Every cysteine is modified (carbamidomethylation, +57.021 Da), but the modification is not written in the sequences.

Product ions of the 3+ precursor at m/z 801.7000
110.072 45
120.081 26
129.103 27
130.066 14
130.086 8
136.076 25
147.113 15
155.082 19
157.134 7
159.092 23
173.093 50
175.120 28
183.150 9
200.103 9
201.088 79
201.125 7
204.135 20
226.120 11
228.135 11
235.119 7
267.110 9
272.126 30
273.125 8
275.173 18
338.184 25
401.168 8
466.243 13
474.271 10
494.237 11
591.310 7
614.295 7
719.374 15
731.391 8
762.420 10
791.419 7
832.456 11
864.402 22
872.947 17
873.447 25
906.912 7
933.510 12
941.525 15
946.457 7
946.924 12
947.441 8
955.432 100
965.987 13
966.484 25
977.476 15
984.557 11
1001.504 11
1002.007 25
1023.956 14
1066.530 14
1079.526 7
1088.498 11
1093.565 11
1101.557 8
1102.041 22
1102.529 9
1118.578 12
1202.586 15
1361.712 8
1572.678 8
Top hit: no confident match
Precursor neutral mass: 2402.078 Da

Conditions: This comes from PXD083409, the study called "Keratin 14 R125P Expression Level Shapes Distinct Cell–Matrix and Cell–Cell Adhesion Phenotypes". Sample species: Homo sapiens. Conditions of this sample: material: integrin adhesion complexes from keratinocytes; time: 72 h culture; extract: DTBP-crosslinked integrin adhesion complex isolation, in-gel trypsin digestion. The protease here was trypsin. Spectra from Q Exactive HF.